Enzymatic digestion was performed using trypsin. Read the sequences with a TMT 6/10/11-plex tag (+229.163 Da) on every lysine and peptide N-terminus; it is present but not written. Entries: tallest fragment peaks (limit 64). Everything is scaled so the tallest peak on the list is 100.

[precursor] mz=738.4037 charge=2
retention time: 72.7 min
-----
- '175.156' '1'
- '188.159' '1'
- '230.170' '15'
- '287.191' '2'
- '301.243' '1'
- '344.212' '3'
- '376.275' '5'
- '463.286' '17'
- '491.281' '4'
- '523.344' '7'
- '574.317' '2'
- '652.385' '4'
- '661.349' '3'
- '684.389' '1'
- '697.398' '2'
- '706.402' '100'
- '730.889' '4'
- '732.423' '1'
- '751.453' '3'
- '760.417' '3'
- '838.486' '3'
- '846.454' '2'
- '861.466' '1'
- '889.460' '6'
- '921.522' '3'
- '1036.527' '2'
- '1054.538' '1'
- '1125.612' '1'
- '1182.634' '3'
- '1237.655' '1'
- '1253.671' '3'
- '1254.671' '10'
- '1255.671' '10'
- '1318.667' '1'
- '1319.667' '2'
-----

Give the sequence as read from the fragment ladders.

Charge 2+ and m/z 738.4037 put the neutral mass of the precursor at 1474.793 Da.

y ladder (C-terminus first), start = water + proton (19.018):
y1 376.275: +357.257 = K(+229.16)
y2 523.344: +147.069 = F
y3 652.385: +129.041 = E
y4 751.453: +99.068 = V
y5 838.486: +87.033 = S
From the last y ion to the intact peptide (MH+): 637.31 = a stretch that the mass alone does not identify

b ladder as read from the N-terminus, with a proton (1.007) as the base:
b1 287.191: +286.184 = G with the terminal +229.16
b2 344.212: +57.021 = G
b3 491.281: +147.069 = F

Joining the ladders at b 491.281 and y 838.486: 147.04 = M(+15.99)

Matched peptide: GGFM[Oxidation]SVEFK. Calculated mass: 1474.790 Da.

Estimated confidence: 0.99
Interpreted peaks: 230.17 [tag ion], 287.19 [b1], 344.21 [b2], 376.28 [y1], 463.29 [a3], 491.28 [b3], 523.34 [y2], 574.32 [b4-CH4SO], 652.39 [y3], 661.35 [b5-CH4SO], 706.40 [prec-CH4SO^2], 751.45 [y4], 760.42 [b6-CH4SO], 838.49 [y5], 889.46 [b7-CH4SO], 921.52 [y6-CH4SO], 1036.53 [b8-CH4SO], 1125.61 [y8-CH4SO]